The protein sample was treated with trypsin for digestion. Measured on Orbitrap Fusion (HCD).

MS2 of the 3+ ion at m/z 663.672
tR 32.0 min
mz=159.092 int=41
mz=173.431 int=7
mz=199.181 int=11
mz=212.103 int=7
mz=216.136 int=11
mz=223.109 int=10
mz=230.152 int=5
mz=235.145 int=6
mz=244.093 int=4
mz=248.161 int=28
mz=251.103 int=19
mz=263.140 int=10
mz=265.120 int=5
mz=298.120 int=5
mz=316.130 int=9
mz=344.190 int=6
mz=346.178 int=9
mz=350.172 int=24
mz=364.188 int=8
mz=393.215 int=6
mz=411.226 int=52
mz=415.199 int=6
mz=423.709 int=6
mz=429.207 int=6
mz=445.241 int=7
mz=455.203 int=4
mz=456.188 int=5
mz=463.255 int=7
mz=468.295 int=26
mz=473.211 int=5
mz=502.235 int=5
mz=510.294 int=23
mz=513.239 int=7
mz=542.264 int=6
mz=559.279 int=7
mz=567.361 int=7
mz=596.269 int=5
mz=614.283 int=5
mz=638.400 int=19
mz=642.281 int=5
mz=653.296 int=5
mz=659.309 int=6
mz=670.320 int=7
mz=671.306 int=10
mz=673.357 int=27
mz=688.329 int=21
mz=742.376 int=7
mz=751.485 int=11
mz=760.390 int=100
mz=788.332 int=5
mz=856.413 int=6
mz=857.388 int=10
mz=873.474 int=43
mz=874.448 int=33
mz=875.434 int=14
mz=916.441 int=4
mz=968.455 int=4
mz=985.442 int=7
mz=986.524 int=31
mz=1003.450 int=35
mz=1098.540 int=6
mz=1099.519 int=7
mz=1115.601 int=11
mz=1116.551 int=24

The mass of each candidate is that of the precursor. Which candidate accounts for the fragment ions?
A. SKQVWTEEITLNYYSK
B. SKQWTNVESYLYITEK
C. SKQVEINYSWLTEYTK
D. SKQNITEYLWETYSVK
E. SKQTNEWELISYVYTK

Candidate E. Count the b and y ions that match: 2 for A, 2 for B, 4 for C, 3 for D and 13 for E.

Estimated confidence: 99%
Ion assignments:
* 159.092 = immonium W
* 216.136 = b2+
* 223.109 = int. SY-CO
* 230.152 = y2-H2O+
* 235.145 = int. YV-CO
* 244.093 = int. NE
* 248.161 = y2+
* 251.103 = int. SY
* 263.140 = int. YV
* 265.120 = int. YT
* 298.120 = int. EW-H2O
* 316.130 = int. EW
* 344.190 = b3+
* 346.178 = int. ISY-H2O
* 350.172 = int. SYV
* 364.188 = int. ISY
* 393.215 = y3-H2O+
* 411.226 = y3+
* 445.241 = b4+
* 463.255 = int. ISYV
* 502.235 = b8++
* 510.294 = y4+
* 513.239 = int. SYVY
* 542.264 = b5-NH3+
* 670.320 = b6-H2O+
* 671.306 = b6-NH3+
* 673.357 = y5+
* 688.329 = b6+
* 742.376 = y6-H2O+
* 760.390 = y6+
* 857.388 = b7-NH3+
* 873.474 = y7+
* 985.442 = b8-H2O+
* 1003.450 = b8+
* 1099.519 = b9-NH3+
* 1115.601 = y9+